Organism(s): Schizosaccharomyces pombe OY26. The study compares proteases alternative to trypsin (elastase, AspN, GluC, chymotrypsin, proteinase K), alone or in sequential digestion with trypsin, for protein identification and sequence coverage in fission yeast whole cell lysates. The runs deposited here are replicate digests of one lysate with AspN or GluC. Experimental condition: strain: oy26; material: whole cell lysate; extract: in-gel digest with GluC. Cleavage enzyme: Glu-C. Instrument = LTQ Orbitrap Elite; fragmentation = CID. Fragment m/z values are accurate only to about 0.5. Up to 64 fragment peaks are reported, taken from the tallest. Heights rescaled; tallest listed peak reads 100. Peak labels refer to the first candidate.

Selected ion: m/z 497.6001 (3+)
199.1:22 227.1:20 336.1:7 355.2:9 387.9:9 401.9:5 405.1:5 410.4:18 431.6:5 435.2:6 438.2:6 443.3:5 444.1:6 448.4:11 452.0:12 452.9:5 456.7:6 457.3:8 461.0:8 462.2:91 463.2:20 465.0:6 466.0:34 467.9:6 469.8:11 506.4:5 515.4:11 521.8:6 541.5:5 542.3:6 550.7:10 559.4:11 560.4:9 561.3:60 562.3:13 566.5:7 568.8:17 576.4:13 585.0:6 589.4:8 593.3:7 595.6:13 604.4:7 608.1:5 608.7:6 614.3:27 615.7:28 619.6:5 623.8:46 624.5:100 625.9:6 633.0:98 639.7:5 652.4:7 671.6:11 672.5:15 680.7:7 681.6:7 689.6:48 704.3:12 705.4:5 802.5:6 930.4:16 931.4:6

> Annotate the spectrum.
405.1: y3 +EKE; 462.2: y4 +G; 561.3: y5 +V; 568.8: y10^2+; 633.0: y11^2+ +Q; 689.6: y12^2+ +L; 227.1: b2 +IL; 355.2: b3 +Q; 802.5: b7; 401.9: b7^2+; 930.4: b8 +Q; 466.0: b8^2+; 515.4: b9^2+ +V; 672.5: b12^2+ +GEK; 444.1: y4-H2O; 623.8: y11-H2O^2+; 199.1: a2; 463.2: y4 iso1; 562.3: y5 iso1; 931.4: b8 iso1

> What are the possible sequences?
{"ILQKGDFQVGEKE": "99%"}